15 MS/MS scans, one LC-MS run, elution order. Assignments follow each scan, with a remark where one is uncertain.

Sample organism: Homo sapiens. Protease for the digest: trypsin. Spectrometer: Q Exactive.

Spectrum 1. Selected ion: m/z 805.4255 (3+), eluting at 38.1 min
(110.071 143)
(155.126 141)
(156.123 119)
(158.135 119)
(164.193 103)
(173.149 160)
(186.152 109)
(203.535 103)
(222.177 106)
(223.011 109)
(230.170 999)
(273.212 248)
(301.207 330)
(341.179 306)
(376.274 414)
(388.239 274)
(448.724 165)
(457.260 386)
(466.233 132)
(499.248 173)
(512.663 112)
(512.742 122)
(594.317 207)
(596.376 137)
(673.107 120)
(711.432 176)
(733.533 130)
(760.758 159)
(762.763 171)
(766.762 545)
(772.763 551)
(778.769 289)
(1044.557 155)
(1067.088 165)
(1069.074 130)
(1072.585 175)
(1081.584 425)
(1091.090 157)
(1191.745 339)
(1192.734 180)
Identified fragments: 110.071 [imm H], 230.170 [intact tag], 273.212 [a1], 301.207 [b1], 341.179 [b5-H3PO4²⁺], 376.274 [y1], 388.239 [b2], 448.724 [b7-H3PO4²⁺], 457.260 [b3-H3PO4], 499.248 [b8-H3PO4²⁺], 594.317 [b4-H3PO4], 596.376 [y8²⁺], 733.533 [y2], 772.763 [precursor-H3PO4³⁺], 1191.745 [y8]
Top hit: (tmt)-ASS(ph)HSSQTQGGGSVTK(tmt)K(tmt) (75%) / (tmt)-ASSHS(ph)SQTQGGGSVTK(tmt)K(tmt) (20%)

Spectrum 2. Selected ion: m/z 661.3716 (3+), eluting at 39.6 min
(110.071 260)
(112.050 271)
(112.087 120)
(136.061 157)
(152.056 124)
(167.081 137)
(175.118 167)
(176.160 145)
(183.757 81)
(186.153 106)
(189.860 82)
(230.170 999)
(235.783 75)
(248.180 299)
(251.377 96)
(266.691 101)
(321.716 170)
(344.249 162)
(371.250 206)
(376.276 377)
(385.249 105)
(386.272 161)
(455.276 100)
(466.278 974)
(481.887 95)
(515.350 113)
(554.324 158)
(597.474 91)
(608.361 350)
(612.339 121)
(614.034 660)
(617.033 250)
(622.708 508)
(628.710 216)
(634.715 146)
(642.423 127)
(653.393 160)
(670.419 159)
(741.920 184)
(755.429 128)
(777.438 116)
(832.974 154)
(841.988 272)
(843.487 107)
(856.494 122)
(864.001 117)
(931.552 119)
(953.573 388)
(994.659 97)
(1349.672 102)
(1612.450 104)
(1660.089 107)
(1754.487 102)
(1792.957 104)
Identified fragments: 112.087 [imm R-NH3], 230.170 [intact tag], 266.691 [y2²⁺], 376.276 [y1], 385.249 [b5²⁺], 386.272 [b1], 466.278 [y6²⁺], 515.350 [y2-NH3], 554.324 [b3-NH3], 628.710 [precursor-H3PO4³⁺], 642.423 [a4], 653.393 [b4-NH3], 670.419 [b4], 931.552 [y6], 953.573 [b7-H3PO4]
Top hit: (tmt)-RANVVTT(ph)PSTNRK(tmt) (85%) / (tmt)-RANVVT(ph)TPSTNRK(tmt) (15%)
Mods: a TMT 6/10/11-plex tag on the N-terminus, phosphorylation on T7 and a TMT 6/10/11-plex tag on K13

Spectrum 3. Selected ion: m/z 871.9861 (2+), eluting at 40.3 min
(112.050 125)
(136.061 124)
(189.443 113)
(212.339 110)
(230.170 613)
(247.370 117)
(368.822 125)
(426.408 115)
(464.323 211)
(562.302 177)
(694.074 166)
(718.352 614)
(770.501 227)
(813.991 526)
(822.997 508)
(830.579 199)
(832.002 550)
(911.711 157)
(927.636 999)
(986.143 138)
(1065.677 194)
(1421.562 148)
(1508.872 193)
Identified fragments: 230.170 [intact tag], 562.302 [b4], 718.352 [b6-H3PO4], 822.997 [precursor-H3PO4²⁺], 830.579 [y3], 927.636 [y4]
Top hit: (tmt)-SSSASS(ph)PPK(tmt)K(tmt) (85%) / another sequence or form (15%)
Mods: a TMT 6/10/11-plex tag on the N-terminus, phosphorylation on S6, a TMT 6/10/11-plex tag on K9 and a TMT 6/10/11-plex tag on K10

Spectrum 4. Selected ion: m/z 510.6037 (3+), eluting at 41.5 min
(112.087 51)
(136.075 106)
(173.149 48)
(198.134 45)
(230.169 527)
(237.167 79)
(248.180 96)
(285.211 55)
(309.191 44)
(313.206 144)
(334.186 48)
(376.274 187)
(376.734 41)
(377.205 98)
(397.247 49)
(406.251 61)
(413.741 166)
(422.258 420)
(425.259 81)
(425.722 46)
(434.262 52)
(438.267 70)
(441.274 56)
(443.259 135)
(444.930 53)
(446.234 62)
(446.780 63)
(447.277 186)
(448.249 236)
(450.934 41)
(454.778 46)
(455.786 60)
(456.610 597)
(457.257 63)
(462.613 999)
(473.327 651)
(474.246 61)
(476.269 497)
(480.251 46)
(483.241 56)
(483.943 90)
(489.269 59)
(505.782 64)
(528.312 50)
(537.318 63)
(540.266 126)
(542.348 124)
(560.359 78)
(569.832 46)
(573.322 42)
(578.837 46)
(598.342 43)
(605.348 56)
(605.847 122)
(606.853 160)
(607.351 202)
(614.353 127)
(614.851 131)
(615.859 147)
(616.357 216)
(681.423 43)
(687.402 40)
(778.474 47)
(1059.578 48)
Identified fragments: 112.087 [imm R-NH3], 136.075 [imm Y], 230.169 [intact tag], 237.167 [y2²⁺], 376.274 [y1], 377.205 [b1], 446.780 [y6-H3PO4²⁺], 473.327 [y2], 476.269 [b2-CH4SO], 480.251 [b6-H3PO4²⁺], 489.269 [precursor-CH4SO³⁺], 528.312 [y7-H3PO4²⁺], 540.266 [b2], 542.348 [y3-H3PO4], 573.322 [b3-CH4SO]
Top hit: (tmt)-M(ox)YPPRS(ph)PK(tmt) (99%)
Mods: a TMT 6/10/11-plex tag on the N-terminus, oxidation on M1, phosphorylation on S6 and a TMT 6/10/11-plex tag on K8

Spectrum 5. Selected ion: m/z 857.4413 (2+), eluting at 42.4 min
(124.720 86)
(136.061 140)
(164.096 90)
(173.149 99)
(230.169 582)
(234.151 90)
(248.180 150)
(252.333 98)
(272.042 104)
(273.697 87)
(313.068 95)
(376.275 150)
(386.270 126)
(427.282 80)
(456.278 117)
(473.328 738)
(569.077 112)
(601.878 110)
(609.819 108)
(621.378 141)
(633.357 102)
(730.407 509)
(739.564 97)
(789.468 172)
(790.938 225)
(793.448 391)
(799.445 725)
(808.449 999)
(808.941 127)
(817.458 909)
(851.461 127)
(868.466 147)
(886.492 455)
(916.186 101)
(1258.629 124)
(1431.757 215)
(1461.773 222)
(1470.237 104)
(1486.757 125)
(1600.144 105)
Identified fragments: 230.169 [intact tag], 376.275 [y1], 386.270 [b1], 456.278 [b2-NH3], 473.328 [y2], 633.357 [y3], 730.407 [y4], 808.449 [precursor-H3PO4²⁺], 886.492 [b7-H3PO4]
Top hit: (tmt)-RSLSGSS(ph)PC(cam)PK(tmt) (90%) / (tmt)-RSLSGS(ph)SPC(cam)PK(tmt) (5%)
Mods: a TMT 6/10/11-plex tag on the N-terminus, phosphorylation on S7, carbamidomethylation on C9 and a TMT 6/10/11-plex tag on K11

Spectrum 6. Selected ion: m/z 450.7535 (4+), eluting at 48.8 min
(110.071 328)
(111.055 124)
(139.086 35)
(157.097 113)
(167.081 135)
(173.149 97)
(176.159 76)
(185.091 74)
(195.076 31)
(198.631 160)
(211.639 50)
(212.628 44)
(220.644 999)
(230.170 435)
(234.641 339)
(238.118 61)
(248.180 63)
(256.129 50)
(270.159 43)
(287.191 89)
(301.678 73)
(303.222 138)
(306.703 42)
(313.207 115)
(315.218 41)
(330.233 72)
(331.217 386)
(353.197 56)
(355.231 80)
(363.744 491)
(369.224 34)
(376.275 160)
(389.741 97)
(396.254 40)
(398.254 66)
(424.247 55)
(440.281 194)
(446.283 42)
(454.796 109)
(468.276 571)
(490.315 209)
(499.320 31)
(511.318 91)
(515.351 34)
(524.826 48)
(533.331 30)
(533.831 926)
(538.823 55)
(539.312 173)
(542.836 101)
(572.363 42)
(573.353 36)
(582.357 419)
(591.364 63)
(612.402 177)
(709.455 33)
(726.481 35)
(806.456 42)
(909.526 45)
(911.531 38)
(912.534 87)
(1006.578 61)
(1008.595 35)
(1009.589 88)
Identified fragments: 110.071 [imm H], 157.097 [int PS-CO], 167.081 [int PS-H2O], 185.091 [int PS], 230.170 [intact tag], 234.641 [b2²⁺], 238.118 [int APS-H2O], 256.129 [int APS], 270.159 [b3²⁺], 303.222 [a1], 306.703 [y3-NH3²⁺], 315.218 [y3²⁺], 331.217 [b1], 353.197 [b5-H2O²⁺], 355.231 [y4-NH3²⁺], 363.744 [y4²⁺], 376.275 [y1], 398.254 [y5-H3PO4²⁺], 440.281 [a2], 454.796 [y6-H3PO4²⁺], 468.276 [b2], 490.315 [y7-H3PO4²⁺], 511.318 [a3], 515.351 [y2-NH3], 533.831 [y8-H3PO4²⁺], 539.312 [b3], 582.357 [y9-H3PO4²⁺], 612.402 [y3-NH3], 709.455 [y4-NH3], 726.481 [y4]
Top hit: (tmt)-THAPSALS(ph)PPRK(tmt) (95%)
Mods: a TMT 6/10/11-plex tag on the N-terminus, phosphorylation on S8 and a TMT 6/10/11-plex tag on K12

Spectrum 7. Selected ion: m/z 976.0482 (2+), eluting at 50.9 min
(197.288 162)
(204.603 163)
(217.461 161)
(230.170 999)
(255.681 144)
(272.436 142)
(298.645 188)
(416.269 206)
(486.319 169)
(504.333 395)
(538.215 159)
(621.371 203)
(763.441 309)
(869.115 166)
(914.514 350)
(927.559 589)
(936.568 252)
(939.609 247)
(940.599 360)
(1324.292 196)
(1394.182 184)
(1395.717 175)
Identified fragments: 230.170 [intact tag], 416.269 [b2], 504.333 [y2], 914.514 [y6], 939.609 [b5-H3PO4]
Top hit: (tmt)-VSPK(tmt)S(ph)PPTDQK(tmt) (90%)
Mods: a TMT 6/10/11-plex tag on the N-terminus, a TMT 6/10/11-plex tag on K4, phosphorylation on S5 and a TMT 6/10/11-plex tag on K11

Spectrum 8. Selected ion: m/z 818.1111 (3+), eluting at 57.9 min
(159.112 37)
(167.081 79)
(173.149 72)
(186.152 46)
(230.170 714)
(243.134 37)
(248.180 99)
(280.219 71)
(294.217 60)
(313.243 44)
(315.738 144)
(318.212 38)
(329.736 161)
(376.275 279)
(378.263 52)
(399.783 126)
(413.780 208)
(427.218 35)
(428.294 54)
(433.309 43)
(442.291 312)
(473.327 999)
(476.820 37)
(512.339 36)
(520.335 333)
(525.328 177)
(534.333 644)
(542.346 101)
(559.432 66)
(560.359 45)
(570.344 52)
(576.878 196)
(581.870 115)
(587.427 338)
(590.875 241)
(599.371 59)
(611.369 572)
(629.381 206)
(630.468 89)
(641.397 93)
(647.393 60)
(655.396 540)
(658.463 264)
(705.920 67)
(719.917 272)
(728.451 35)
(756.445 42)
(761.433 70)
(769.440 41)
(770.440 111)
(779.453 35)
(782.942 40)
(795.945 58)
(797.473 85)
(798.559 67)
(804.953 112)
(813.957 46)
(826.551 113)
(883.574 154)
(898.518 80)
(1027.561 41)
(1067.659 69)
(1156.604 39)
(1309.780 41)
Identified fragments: 230.170 [intact tag], 243.134 [int LE], 294.217 [b1²⁺], 329.736 [b2²⁺], 376.275 [y1], 378.263 [b3²⁺], 413.780 [b4²⁺], 427.218 [int PSLE], 442.291 [b5²⁺], 473.327 [y2], 525.328 [b7-H2O²⁺], 534.333 [b7²⁺], 542.346 [y3-H2O], 559.432 [a1], 560.359 [y3], 581.870 [b8-H2O²⁺], 587.427 [b1], 590.875 [b8²⁺], 629.381 [y4-H3PO4], 630.468 [a2], 655.396 [b9²⁺], 658.463 [b2], 719.917 [b10²⁺], 728.451 [y5-H3PO4], 761.433 [b11-H2O²⁺], 770.440 [b11²⁺], 798.559 [a4], 804.953 [b12-H2O²⁺], 813.957 [b12²⁺], 826.551 [b4], 883.574 [b5], 1067.659 [b7], 1309.780 [b9]
Top hit: (tmt)-K(tmt)APAGPSLEETSVS(ph)SPK(tmt) (30%) / (tmt)-K(tmt)APAGPSLEET(ph)SVSSPK(tmt) (25%) / (tmt)-K(tmt)APAGPSLEETS(ph)VSSPK(tmt) (20%) / (tmt)-K(tmt)APAGPSLEETSVSS(ph)PK(tmt) (10%)

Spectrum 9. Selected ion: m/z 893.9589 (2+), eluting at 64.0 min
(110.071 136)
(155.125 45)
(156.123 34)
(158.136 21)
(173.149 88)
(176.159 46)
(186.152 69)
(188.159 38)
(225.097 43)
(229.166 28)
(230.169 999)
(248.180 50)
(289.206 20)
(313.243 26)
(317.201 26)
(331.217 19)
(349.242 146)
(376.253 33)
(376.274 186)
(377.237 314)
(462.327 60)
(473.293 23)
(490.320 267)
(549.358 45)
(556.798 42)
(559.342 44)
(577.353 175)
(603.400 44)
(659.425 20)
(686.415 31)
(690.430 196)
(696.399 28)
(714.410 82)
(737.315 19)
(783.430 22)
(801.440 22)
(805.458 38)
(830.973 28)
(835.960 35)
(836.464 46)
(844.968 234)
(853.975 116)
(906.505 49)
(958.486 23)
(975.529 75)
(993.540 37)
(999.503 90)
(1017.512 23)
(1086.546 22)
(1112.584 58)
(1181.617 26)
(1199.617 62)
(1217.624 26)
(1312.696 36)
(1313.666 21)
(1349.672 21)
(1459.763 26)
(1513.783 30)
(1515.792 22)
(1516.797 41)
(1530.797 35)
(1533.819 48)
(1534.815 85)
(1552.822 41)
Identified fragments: 110.071 [imm H], 225.097 [int SH], 230.169 [intact tag], 349.242 [a1], 376.274 [y1], 377.237 [b1], 462.327 [a2], 473.293 [y2-NH3], 490.320 [b2], 549.358 [a3], 556.798 [y8-H3PO4²⁺], 559.342 [b3-H2O], 577.353 [b3], 603.400 [y3], 686.415 [a4], 690.430 [y4], 696.399 [b4-H2O], 714.410 [b4], 783.430 [b5-H3PO4], 805.458 [y5], 844.968 [precursor-H3PO4²⁺], 906.505 [y6], 975.529 [y7-H3PO4], 999.503 [b7-H3PO4], 1086.546 [b8-H3PO4], 1112.584 [y8-H3PO4], 1199.617 [b9-H3PO4], 1312.696 [y10-H3PO4], 1313.666 [b10-H3PO4]
Top hit: (tmt)-FLSHS(ph)TDSLNK(tmt) (85%) / (tmt)-FLSHST(ph)DSLNK(tmt) (10%)
Mods: a TMT 6/10/11-plex tag on the N-terminus, phosphorylation on S5 and a TMT 6/10/11-plex tag on K11

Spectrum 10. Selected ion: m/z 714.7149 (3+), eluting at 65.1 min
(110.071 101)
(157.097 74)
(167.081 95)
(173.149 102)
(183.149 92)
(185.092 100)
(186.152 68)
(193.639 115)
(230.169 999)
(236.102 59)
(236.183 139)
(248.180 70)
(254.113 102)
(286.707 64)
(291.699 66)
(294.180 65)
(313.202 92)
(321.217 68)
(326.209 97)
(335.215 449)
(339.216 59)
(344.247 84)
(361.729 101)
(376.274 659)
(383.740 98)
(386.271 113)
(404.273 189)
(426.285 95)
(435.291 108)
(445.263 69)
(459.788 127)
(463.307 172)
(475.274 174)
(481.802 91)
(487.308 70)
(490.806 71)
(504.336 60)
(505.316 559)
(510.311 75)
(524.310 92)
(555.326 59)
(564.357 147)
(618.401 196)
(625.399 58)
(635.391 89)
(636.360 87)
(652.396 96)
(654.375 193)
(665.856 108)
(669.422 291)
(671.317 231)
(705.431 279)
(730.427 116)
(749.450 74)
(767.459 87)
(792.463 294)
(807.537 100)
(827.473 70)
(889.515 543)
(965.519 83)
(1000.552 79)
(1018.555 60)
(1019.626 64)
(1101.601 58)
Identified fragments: 157.097 [int PS-CO], 167.081 [int PS-H2O], 185.092 [int PS], 193.639 [b1²⁺], 230.169 [intact tag], 291.699 [b3-H2O²⁺], 335.215 [b4-H3PO4²⁺], 376.274 [y1], 383.740 [b5-H3PO4²⁺], 386.271 [b1], 445.263 [y6²⁺], 487.308 [y2-H2O], 505.316 [y2], 618.401 [y3], 669.422 [b4-H3PO4], 705.431 [y4], 792.463 [y5], 889.515 [y6], 1000.552 [y7-H2O], 1018.555 [y7], 1101.601 [y8-CH4SO]
Top hit: (tmt)-RITS(ph)PLM(ox)EPSSIEK(tmt) (50%) / (tmt)-RIT(ph)SPLM(ox)EPSSIEK(tmt) (45%)

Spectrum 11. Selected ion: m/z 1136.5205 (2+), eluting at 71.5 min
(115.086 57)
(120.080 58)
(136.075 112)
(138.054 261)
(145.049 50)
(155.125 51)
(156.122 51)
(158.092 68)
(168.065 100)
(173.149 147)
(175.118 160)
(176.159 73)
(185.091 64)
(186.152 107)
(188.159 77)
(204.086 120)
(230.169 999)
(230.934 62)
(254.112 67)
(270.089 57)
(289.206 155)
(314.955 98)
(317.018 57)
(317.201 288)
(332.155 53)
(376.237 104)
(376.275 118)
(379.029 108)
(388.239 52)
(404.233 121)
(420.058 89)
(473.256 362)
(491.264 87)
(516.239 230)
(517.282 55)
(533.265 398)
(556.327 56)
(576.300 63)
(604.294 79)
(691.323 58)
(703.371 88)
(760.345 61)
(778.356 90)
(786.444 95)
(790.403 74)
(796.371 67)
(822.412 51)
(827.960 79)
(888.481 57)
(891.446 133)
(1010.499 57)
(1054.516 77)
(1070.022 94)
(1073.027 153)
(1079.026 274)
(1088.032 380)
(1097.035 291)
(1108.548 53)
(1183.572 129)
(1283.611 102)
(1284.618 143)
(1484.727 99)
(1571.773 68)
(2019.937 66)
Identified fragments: 136.075 [imm Y], 158.092 [y1-NH3], 175.118 [y1], 230.169 [intact tag], 289.206 [a1], 317.201 [b1], 332.155 [y3-NH3], 376.237 [a2], 404.233 [b2], 473.256 [b3-H2O], 491.264 [b3], 516.239 [y5-NH3], 533.265 [y5], 604.294 [b4-H2O], 691.323 [b5-H2O], 703.371 [y7], 778.356 [b6-H2O], 790.403 [y8], 796.371 [b6], 891.446 [y9], 1054.516 [y10], 1283.611 [b11-H3PO4], 1284.618 [b11-H3PO4 M+1]
Top hit: (tmt)-SSSMSSLT(ph)GAYTSGIPSSSR (55%) / (tmt)-SSSMS(ph)SLTGAYTSGIPSSSR (20%) / (tmt)-SSSMSS(ph)LTGAYTSGIPSSSR (10%)

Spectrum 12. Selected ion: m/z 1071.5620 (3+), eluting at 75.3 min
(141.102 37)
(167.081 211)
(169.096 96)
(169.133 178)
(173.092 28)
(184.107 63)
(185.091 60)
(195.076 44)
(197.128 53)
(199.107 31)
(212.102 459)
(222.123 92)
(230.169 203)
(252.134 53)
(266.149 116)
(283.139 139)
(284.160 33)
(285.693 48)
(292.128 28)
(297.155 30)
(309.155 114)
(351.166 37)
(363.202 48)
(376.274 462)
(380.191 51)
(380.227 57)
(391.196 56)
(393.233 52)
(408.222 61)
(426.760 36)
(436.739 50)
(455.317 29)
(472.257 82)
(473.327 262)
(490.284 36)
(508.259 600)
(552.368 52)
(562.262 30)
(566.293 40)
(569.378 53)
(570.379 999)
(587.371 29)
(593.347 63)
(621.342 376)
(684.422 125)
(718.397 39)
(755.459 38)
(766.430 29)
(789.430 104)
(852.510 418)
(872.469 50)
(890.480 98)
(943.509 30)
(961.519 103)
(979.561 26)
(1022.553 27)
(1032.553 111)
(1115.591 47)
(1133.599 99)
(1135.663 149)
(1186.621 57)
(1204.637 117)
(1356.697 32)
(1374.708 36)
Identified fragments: 141.102 [int PA-CO], 167.081 [int PS-H2O], 169.096 [int PA], 169.133 [int PV-CO], 173.092 [int AT], 184.107 [int PN-CO], 185.091 [int PS], 197.128 [int PV], 199.107 [int PT], 212.102 [int PN], 230.169 [intact tag], 266.149 [int VPS-H2O], 283.139 [int PAN], 284.160 [int VPS], 285.693 [y3²⁺], 309.155 [int PNP], 376.274 [y1], 380.191 [int PANP], 393.233 [b1], 408.222 [int PNPV], 426.760 [y6²⁺], 455.317 [y2-H2O], 473.327 [y2], 508.259 [b2], 552.368 [y3-H2O], 566.293 [int PSVPAN], 570.379 [y3], 593.347 [a3], 621.342 [b3], 684.422 [y4], 718.397 [b4], 755.459 [y5], 789.430 [b5], 852.510 [y6], 872.469 [b6-H2O], 890.480 [b6], 943.509 [b7-H2O], 961.519 [b7], 1032.553 [b8], 1115.591 [b9-H2O], 1133.599 [b9], 1135.663 [y9], 1186.621 [b10-H2O], 1204.637 [b10], 1374.708 [b12-H3PO4]
Top hit: (tmt)-YDIPATAATATS(ph)PTPNPVPSVPANPPK(tmt) (65%) / (tmt)-YDIPATAATATSPT(ph)PNPVPSVPANPPK(tmt) (25%) / (tmt)-YDIPATAATAT(ph)SPTPNPVPSVPANPPK(tmt) (5%)

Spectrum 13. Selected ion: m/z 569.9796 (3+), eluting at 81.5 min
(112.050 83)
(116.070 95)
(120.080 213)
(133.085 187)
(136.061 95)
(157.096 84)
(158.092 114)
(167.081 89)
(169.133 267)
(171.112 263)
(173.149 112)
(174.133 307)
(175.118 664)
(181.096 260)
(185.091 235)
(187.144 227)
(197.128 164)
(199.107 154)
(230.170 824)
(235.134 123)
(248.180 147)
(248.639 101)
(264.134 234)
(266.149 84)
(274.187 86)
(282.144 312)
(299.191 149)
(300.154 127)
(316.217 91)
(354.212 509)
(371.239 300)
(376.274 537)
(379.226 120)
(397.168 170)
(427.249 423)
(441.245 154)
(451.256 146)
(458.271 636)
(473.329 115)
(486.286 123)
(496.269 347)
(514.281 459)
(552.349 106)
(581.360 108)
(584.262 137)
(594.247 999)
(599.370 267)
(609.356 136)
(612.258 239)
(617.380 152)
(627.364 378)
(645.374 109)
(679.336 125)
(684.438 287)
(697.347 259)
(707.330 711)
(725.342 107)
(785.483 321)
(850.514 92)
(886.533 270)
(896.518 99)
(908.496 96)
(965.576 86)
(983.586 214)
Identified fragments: 157.096 [int SP-CO], 158.092 [y1-NH3], 167.081 [int SP-H2O], 169.133 [int PV-CO], 171.112 [int PT-CO], 175.118 [y1], 181.096 [int PT-H2O], 185.091 [int SP], 197.128 [int PV], 199.107 [int PT], 230.170 [intact tag], 274.187 [y2], 282.144 [int PTT-H2O], 300.154 [int PTT], 354.212 [y3-NH3], 371.239 [y3], 397.168 [b1], 427.249 [b2-H3PO4], 441.245 [y4-NH3], 458.271 [y4], 514.281 [b3-H3PO4], 584.262 [a3], 594.247 [b3-H2O], 612.258 [b3], 627.364 [b4-H3PO4], 684.438 [y6], 697.347 [a4], 707.330 [b4-H2O], 725.342 [b4], 785.483 [y7], 886.533 [y8], 965.576 [y9-H2O], 983.586 [y9]
Top hit: (tmt)-S(ph)QSLPTTLLSPVR (99%)
Mods: a TMT 6/10/11-plex tag on the N-terminus and phosphorylation on S1

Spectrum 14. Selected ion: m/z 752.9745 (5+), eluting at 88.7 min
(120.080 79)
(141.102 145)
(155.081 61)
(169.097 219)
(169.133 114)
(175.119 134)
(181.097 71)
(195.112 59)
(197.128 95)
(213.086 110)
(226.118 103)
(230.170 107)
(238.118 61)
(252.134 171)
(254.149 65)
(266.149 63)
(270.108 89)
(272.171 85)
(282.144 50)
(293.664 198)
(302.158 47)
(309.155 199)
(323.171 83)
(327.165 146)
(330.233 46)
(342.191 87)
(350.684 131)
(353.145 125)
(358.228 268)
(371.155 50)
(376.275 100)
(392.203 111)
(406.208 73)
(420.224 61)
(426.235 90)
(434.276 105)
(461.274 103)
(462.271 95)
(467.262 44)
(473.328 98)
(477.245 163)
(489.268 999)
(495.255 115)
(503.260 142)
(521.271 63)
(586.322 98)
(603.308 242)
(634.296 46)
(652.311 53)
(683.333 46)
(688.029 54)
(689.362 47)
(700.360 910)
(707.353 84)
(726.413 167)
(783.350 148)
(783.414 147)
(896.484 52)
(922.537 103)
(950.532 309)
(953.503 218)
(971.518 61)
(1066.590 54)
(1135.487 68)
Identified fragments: 141.102 [int PA-CO], 155.081 [int PG], 169.097 [int PA], 169.133 [int PV-CO], 175.119 [y1], 195.112 [int PP], 197.128 [int PV], 213.086 [int PD], 226.118 [int PAG], 230.170 [intact tag], 252.134 [int PPG], 266.149 [int PPA], 270.108 [int PDG], 302.158 [y5²⁺], 323.171 [int APPG], 327.165 [int PAGT], 330.233 [a2], 350.684 [y6²⁺], 358.228 [b2], 371.155 [int PDGT], 392.203 [y7-H3PO4²⁺], 420.224 [int PAPPG], 461.274 [a3], 462.271 [int PPAPV], 489.268 [b3], 495.255 [int PAGTPA], 521.271 [int PPGPAT], 586.322 [b4], 603.308 [y5], 683.333 [y6-NH3], 700.360 [y6], 896.484 [y8-H3PO4], 922.537 [a8], 950.532 [b8], 953.503 [y9-H3PO4], 1066.590 [y10-H3PO4]
Top hit: (tmt)-GAMPPAPVPAGTPAPPGPATMMPDGTLGLT(ph)PPTTER (90%)
Mods: a TMT 6/10/11-plex tag on the N-terminus and phosphorylation on T30

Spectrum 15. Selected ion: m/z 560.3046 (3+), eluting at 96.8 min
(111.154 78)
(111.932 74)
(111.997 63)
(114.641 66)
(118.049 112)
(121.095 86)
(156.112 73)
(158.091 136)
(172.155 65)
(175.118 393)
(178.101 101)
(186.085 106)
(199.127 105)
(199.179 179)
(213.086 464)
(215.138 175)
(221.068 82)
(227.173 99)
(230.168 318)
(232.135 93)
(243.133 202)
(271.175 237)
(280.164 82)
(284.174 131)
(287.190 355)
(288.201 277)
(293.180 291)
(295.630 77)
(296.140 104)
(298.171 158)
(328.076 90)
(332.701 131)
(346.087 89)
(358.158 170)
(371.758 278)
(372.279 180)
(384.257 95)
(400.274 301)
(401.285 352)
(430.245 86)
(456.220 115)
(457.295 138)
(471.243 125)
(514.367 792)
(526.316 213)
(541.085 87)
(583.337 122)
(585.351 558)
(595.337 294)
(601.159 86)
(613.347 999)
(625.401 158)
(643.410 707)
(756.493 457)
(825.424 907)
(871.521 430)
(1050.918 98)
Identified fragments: 158.091 [y1-NH3], 175.118 [y1], 199.179 [int LL-CO], 213.086 [int PD], 215.138 [int LE-CO], 227.173 [int LL], 230.168 [intact tag], 243.133 [int LE], 271.175 [y2-NH3], 287.190 [b1], 288.201 [y2], 358.158 [int DLE], 372.279 [a2], 384.257 [y3-NH3], 400.274 [b2], 401.285 [y3], 457.295 [b3], 471.243 [int DLEL], 514.367 [y4], 526.316 [b4-H3PO4], 613.347 [b5-H3PO4], 625.401 [y5-H2O], 643.410 [y5], 756.493 [y6], 825.424 [b7-H3PO4], 871.521 [y7]
Top hit: (tmt)-GLGS(ph)SPDLELLLR (50%) / (tmt)-GLGSS(ph)PDLELLLR (45%)